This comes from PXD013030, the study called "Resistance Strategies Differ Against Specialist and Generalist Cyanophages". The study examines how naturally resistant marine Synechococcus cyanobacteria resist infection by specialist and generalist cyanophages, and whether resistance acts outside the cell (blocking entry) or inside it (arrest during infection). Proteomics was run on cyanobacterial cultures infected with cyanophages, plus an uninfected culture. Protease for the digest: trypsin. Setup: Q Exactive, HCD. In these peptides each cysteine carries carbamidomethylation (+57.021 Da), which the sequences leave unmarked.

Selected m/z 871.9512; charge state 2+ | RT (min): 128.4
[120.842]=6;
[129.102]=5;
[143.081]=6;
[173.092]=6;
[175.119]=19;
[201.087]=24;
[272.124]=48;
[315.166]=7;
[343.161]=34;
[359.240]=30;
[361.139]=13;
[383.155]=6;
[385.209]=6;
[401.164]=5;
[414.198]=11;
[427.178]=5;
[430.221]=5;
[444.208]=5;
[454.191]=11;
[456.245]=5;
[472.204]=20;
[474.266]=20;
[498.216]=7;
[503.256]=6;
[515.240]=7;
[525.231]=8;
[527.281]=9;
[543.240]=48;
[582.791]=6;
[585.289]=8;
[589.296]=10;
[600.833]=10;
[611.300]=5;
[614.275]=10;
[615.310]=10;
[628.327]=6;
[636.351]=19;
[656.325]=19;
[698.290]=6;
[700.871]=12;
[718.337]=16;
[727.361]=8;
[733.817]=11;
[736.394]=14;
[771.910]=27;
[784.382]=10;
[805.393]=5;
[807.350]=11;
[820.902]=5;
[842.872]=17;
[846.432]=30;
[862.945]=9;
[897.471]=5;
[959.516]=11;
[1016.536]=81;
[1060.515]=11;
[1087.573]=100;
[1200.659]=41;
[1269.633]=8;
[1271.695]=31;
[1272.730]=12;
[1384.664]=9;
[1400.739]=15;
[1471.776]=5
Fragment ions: 1087.573 is y(10), 1016.536 is y(9), 543.240 is b(6), 272.124 is b(3), 1200.659 is y(11), 343.161 is b(4), 1271.695 is y(12), 846.432 is y(7), 359.240 is y(3), 771.910 is y(15)^2+, 201.087 is b(2), 472.204 is b(5), 474.266 is y(4), 656.325 is b(7), 636.351 is y(12)^2+, 175.119 is y(1), 718.337 is y(6), 1400.739 is y(13), 736.394 is y(14)^2+, 700.871 is y(13)^2+, 959.516 is y(8), 454.191 is b(5)-18, 784.382 is b(9), 589.296 is y(5), 600.833 is y(11)^2+, 1384.664 is b(14), 862.945 is parent-18^2+, 727.361 is b(8), 525.231 is b(6)-18, 1269.633 is b(13), 315.166 is a(4), 628.327 is a(7), 173.092 is a(2), 143.081 is internal AA, 385.209 is internal AEAI, 444.208 is a(5), 897.471 is b(10), 401.164 is internal EAAE, 1471.776 is y(14)
Top hit: AEAAEAIAGLKEDDAIR, probability 0.99
PTMs: none | Elemental formula: C73H123N21O28 | Precursor mass error: +1.8 ppm | Matched intensity: 80% | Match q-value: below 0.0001 | Neutral mass: 1741.888 Da